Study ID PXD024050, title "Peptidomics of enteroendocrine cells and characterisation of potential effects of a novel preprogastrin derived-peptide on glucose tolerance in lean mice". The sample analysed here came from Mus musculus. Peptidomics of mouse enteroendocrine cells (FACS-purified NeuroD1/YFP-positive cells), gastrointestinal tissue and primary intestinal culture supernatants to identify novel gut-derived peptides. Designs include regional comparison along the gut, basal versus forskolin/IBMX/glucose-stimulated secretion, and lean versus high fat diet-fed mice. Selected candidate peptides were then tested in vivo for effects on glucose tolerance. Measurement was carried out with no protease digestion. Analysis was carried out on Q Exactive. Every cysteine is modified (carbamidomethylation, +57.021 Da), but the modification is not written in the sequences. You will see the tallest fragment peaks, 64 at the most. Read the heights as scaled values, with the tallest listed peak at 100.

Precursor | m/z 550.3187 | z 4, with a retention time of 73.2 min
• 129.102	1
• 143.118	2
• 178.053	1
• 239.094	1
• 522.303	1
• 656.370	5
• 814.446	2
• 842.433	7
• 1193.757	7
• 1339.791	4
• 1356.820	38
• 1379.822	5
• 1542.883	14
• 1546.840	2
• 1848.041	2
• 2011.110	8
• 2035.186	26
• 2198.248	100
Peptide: AVLRTDGEPRARLGALLARY - tentative
Observed mass: 2197.246 Da
Fragment annotation: 522.303 [y4]; 1356.820 [y12]; 1542.883 [y14]; 656.370 [b6]; 842.433 [b8]; 1339.791 [y12-NH3]; 2011.110 [y18-NH3]; 1546.840 [b15-NH3]; 143.118 [a2]; 814.446 [a8]; 2198.248 [p]